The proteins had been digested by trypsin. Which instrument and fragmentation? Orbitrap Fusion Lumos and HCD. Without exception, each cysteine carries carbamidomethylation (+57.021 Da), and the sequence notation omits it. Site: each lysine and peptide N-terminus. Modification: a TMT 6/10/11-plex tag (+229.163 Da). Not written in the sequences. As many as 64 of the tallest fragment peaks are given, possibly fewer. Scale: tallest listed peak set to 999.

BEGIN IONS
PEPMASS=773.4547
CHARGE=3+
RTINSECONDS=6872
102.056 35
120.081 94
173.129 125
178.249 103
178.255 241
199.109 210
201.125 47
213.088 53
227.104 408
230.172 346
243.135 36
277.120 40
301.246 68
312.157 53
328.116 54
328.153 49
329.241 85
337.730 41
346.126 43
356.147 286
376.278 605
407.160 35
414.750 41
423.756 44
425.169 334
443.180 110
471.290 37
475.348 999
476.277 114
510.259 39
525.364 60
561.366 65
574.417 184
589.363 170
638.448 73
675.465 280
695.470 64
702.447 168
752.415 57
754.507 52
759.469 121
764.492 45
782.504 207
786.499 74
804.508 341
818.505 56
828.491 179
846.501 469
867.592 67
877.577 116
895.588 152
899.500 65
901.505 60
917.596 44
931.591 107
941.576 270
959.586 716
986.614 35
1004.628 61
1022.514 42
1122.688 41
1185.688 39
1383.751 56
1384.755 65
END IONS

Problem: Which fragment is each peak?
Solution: y2 475.348, b7 959.586, y1 376.278, b6 846.501, internal PE 227.104, whole tag 230.172, y5 804.508, internal PEE 356.147, y4 675.465, b7-H2O 941.576, internal PE-CO 199.109, b6-CH4SO 782.504, y3 574.417, b6-H2O 828.491, b3 589.363, b4 702.447, b7-CH4SO 895.588, internal SL-CO 173.129, b5 759.469, b2 476.277, internal PEES 443.180, a7 931.591, b1 329.241, y5-H2O 786.499, b4-CH4SO 638.448, a1 301.246, a3 561.366, b11-H2O isotope 1384.755, b5-CH4SO 695.470, y7 1004.628, b3-CH4SO 525.364, b11-H2O 1383.751, a6 818.505, internal EES-H2O 328.116, internal SL 201.125, y6 917.596, internal EES 346.126, b9 1185.688, internal IE 243.135, y7-H2O 986.614, immonium E 102.056

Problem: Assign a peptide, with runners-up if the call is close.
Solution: VM(ox)LIGSLPEESIETVVK 99%